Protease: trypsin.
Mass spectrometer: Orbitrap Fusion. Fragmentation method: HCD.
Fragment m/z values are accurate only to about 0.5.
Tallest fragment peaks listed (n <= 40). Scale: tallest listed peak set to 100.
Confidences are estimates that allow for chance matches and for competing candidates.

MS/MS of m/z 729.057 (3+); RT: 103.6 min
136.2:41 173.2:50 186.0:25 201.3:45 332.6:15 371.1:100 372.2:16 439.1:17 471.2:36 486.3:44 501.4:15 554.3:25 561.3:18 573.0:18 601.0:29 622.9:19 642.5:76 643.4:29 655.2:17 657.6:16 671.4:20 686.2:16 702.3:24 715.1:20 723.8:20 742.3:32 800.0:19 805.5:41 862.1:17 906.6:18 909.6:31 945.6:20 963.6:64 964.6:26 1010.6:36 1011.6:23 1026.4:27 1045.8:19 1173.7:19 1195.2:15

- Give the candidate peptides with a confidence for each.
  SLGNVVDPLDLVGTYGVDPVR
ID confidence: 99%

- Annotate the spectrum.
  y3 371.1
y6 642.5
y9 963.6
a2 173.2
b2 201.3
y4 486.3
Imm-Y 136.2
y7 805.5
b5 471.2
b10 1010.6
y6 M+1 643.4
y13 2+ 702.3
b10 M+1 1011.6
y9-H2O 945.6
y8 906.6